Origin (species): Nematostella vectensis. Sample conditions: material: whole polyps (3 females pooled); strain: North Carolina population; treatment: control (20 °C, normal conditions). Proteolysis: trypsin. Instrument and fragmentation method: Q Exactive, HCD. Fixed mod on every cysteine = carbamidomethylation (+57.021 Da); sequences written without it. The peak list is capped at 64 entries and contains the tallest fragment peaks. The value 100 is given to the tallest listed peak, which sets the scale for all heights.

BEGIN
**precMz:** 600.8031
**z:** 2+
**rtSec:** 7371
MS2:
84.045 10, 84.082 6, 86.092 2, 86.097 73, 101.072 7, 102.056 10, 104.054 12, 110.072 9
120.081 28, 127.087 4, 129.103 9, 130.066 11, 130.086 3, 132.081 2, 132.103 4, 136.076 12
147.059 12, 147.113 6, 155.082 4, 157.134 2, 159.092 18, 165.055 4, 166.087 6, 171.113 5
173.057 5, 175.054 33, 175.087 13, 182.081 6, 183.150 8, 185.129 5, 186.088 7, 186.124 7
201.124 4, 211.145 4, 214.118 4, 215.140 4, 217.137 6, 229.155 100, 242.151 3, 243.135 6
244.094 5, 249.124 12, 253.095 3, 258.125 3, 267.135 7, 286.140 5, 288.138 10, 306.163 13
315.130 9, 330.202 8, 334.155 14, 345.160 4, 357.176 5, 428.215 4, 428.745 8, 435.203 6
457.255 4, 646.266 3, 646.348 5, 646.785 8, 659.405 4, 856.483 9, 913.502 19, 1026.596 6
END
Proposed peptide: ANELDAAWTPL
Estimated confidence: 99%
Modifications: none | Precursor error: +7.8 ppm | Matched intensity: 39% | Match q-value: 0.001
Annotation: E-H2O immonium at 84.045, L/I immonium at 86.097, E immonium at 102.056, y1 at 132.103, W immonium at 159.092, b2 at 186.088, y2-H2O at 211.145, y2 at 229.155, b3 at 315.130, y3 at 330.202, int(NEL) at 357.176, b4 at 428.215